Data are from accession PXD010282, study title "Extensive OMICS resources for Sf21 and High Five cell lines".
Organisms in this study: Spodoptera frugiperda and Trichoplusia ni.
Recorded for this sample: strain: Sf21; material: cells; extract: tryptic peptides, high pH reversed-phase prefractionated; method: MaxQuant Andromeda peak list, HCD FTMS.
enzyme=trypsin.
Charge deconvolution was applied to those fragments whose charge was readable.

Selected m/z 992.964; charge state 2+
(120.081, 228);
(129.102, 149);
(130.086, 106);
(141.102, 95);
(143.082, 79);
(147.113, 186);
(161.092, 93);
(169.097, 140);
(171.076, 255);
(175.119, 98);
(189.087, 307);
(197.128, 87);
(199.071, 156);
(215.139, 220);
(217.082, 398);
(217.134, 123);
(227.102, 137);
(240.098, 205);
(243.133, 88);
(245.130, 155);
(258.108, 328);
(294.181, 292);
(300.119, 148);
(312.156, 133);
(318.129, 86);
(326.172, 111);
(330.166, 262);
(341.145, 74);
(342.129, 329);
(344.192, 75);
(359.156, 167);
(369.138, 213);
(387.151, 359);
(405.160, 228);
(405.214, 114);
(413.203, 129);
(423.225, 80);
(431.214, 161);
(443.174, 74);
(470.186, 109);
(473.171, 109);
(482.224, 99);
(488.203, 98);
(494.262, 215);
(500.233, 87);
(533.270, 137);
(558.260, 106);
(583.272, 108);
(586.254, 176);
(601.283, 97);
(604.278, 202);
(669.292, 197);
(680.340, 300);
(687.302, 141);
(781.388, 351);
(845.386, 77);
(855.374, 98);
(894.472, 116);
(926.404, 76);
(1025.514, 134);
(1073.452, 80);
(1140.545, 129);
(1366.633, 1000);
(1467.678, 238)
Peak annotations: y1 = 147.11, y2 = 294.18, y3 = 423.23, y4 = 494.26, y5 = 680.34, y6 = 781.39, y7 = 894.47, y8 = 1025.51, y9 = 1140.55, y11 = 1366.63, y12 = 1467.68, b2 = 189.09, b4 = 405.16, b8 = 845.39, y1-18 = 129.10, y1-17 = 130.09, y3-18 = 405.21, b2-18 = 171.08, b3-18 = 258.11, b4-18 = 387.15, b5-18 = 500.23, b6-18 = 601.28, b10-18 = 1073.45, a2 = 161.09, LT-18 internal = 197.13, SE-18 internal = 199.07, LT internal = 215.14, SE internal = 217.08, PE internal = 227.10, EL internal = 243.13, ML internal = 245.13, TSE-18 internal = 300.12, SEL-18 internal = 312.16, TSE internal = 318.13, SEL internal = 330.17, PED internal = 342.13, TSEL internal = 431.21, TPED internal = 443.17, PEDM internal = 473.17, PEDML internal = 586.25, PEDMLT internal = 687.30, imm. F = 120.08
Candidate: STSELTPEDMLTWAEFK
Confidence: almost certain, 98%
Close rivals: none found
Modifications: none; Chemical formula: C88H133N19O31S; Calculated mass: 1983.9136 Da; Backbone bonds with an ion: 13 of 16; Measured neutral mass: 1983.913 Da